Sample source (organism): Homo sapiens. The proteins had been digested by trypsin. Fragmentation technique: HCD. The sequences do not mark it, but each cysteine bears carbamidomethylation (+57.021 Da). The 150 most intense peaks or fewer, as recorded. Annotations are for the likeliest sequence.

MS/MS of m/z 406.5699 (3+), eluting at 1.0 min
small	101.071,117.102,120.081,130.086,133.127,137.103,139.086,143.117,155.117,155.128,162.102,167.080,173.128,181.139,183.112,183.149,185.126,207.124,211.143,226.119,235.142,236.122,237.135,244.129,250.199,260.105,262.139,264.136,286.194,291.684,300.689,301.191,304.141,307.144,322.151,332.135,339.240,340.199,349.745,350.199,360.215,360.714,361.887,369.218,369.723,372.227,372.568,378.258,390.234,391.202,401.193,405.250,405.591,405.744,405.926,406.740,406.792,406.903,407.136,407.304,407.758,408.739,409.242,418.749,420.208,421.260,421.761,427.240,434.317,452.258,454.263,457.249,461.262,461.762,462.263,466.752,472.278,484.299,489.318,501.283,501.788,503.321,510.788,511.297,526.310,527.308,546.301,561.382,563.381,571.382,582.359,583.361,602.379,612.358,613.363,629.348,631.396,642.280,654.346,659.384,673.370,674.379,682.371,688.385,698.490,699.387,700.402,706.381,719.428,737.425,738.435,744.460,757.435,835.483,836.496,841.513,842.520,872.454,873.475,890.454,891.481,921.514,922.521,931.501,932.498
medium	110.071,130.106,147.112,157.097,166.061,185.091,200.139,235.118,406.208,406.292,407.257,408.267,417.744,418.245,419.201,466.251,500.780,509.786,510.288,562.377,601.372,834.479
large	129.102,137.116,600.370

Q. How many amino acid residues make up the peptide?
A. The peptide has 11 residues.

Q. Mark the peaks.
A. y1 at 147.11; y2 at 262.14; y3 at 390.23; y4 at 503.32; y5 at 600.37; y5 2+ at 300.69; y6 at 737.43; y6 2+ at 369.22; y7 at 834.48; y7 2+ at 417.74; y8 at 921.51; y8 2+ at 461.26; y9 2+ at 509.79; b2 at 200.14; y1-H2O at 129.10; y1-NH3 at 130.09; y2-H2O at 244.13; y3-H2O at 372.23; y5-H2O at 582.36; y5-H2O 2+ at 291.68; y6-H2O 2+ at 360.22; y7-H2O 2+ at 408.74; y8-H2O 2+ at 452.26; y9-H2O 2+ at 500.78; b2-NH3 at 183.11; int SPH-H2O at 304.14; int SPH at 322.15; int PIK at 339.24; int PSPH at 419.20; int PIKD at 454.26; immonium H at 110.07; y1-H2O iso1 at 130.11; y5 2+ iso1 at 301.19; y6 2+ iso1 at 369.72; y7-H2O 2+ iso1 at 409.24; y7 2+ iso1 at 418.25; y7 2+ iso2 at 418.75; int PSPH iso1 at 420.21; y8 2+ iso1 at 461.76; y8 2+ iso2 at 462.26; y9-H2O 2+ iso1 at 501.28; y9-H2O 2+ iso2 at 501.79; y9 2+ iso1 at 510.29; y9 2+ iso2 at 510.79; y5-H2O iso1 at 583.36; y5 iso1 at 601.37; y5 iso2 at 602.38; y7 iso1 at 835.48; y8 iso1 at 922.52

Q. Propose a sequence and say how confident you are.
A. AKPSPHPIKDK 99%

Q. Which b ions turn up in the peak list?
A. b2.

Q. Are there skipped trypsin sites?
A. Cleavage did not occur after K9; the total is 1.